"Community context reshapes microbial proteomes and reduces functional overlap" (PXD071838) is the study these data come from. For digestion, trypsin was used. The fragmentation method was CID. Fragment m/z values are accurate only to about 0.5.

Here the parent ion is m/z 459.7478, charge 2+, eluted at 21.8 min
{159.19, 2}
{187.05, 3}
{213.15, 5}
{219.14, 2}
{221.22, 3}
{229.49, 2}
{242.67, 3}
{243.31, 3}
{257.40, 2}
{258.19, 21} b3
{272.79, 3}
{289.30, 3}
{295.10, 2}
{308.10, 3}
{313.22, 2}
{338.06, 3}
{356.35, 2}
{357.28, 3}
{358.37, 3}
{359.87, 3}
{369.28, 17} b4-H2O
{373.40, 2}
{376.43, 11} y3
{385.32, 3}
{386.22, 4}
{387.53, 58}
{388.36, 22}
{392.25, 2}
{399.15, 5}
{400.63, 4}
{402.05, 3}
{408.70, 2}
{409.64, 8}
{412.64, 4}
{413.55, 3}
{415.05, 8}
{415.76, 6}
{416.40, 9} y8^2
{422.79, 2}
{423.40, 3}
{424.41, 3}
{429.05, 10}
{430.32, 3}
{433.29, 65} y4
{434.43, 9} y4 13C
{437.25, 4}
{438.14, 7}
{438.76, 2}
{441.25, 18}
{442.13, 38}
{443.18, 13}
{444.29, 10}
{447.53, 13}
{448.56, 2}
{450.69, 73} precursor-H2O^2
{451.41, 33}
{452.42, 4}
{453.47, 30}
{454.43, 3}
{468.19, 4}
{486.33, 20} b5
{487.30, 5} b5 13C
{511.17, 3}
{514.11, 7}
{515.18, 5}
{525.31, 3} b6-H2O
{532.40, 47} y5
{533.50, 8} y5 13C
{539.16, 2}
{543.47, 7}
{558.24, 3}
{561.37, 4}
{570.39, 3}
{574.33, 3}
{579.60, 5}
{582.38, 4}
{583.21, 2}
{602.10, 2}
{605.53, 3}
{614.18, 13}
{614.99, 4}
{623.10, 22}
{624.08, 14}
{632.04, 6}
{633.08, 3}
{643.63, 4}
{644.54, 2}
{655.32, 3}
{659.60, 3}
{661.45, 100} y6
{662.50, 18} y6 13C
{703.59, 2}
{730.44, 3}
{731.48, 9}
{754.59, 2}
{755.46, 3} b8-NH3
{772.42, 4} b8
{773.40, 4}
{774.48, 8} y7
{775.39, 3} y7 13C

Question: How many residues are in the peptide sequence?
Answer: The peptide has 9 residues.

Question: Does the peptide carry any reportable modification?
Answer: No, there is none to report.

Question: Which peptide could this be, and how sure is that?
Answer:
1. SGIEVGTQK (0.99)

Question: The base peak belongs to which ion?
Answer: The annotation at m/z 661.45 is y6, which stands for the last 6 residues (EVGTQK), charge 1+.